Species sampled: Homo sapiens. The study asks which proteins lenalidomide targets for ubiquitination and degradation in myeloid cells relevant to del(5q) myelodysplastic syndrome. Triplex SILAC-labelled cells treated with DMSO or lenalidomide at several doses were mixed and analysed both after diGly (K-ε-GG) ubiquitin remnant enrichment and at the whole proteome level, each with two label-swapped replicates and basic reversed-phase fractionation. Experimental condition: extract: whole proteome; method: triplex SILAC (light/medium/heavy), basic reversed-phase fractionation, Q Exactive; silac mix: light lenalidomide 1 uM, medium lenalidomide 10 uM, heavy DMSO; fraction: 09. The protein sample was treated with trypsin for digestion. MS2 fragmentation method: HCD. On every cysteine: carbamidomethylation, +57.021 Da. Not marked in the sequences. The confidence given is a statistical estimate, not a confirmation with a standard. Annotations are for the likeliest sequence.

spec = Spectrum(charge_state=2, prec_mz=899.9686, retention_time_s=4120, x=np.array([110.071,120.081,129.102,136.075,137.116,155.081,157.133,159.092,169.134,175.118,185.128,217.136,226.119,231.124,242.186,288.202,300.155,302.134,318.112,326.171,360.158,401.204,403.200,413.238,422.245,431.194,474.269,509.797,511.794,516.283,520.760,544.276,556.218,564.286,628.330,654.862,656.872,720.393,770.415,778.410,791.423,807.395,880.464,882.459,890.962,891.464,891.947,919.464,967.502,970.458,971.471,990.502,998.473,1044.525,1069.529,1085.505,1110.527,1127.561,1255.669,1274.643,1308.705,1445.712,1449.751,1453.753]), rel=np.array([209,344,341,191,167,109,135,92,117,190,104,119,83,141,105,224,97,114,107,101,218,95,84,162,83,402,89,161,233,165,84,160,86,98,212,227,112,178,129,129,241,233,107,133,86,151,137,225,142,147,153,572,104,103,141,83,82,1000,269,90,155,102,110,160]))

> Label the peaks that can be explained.
175.118 [y(1) +R] | 288.202 [y(2) +L] | 474.269 [y(4) +GE] | 919.464 [y(8)] | 990.502 [y(9) +A] | 1127.561 [y(10) +H] | 564.286 [y(10)++] | 1255.669 [y(11) +K] | 628.330 [y(11)++] | 720.393 [y(13)++ +AL] | 360.158 [b(3) +LMD] | 431.194 [b(4) +A] | 544.276 [b(5) +L] | 880.464 [b(8) +KHA] | 967.502 [b(9) +S] | 1110.527 [y(10)-NH3] | 791.423 [b(7)-H2O] | 217.136 [a(2)] | 403.200 [a(4)] | 516.283 [a(5)] | 890.962 [parent-H2O++] | 891.464 [parent-NH3++] | 157.133 [int AL-CO] | 185.128 [int AL] | 242.186 [int LK] | 300.155 [int DAL] | 318.112 [int MDA] | 413.238 [int LGEL] | 110.071 [imm. H]

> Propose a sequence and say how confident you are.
{"LMDALKHASNMLGELR": "99%"}

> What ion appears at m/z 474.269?
m/z 474.269 is identified as y(4), representing the last 4 residues (GELR), charge 1+.